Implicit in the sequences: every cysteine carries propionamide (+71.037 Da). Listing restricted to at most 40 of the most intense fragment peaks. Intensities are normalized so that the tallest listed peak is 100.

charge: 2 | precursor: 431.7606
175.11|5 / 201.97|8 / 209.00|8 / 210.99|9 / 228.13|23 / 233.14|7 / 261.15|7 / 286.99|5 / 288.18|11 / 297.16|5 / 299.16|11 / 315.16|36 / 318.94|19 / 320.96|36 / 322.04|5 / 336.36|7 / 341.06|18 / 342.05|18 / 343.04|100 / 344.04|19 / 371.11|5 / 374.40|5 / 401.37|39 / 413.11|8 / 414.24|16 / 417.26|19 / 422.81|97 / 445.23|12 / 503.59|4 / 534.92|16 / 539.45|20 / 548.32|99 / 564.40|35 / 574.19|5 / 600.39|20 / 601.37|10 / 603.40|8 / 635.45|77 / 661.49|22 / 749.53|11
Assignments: 175.11 is y1 +R, 288.18 is y2 +I, 401.37 is y3 +I, 564.40 is y4 +Y, 635.45 is y5 +A, 749.53 is y6 +N, 228.13 is b2 +LN, 299.16 is b3 +A, 445.23 is b4-NH3, 422.81 is prec-H2O++
Best candidate: LNAYIIR
Certainty: 99%
Error: -0.7 ppm | Bonds covered: 6 of 6 | Neutral mass: 861.507 Da | Order not fixed by the main ion series: none

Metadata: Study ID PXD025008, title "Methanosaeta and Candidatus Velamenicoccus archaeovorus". The sample: run type: fraction series; organism: Methanosaeta and Candidatus Velamenicoccus archaeovorus (enrichment culture); material: cells; medium: methanogenic medium with limonene as carbon source; fraction: gel slice 02. Digestion of the proteins employed trypsin. Which instrument and fragmentation? LTQ Orbitrap Velos and CID. Low-resolution MS/MS; allow 0.5 m/z on fragment masses.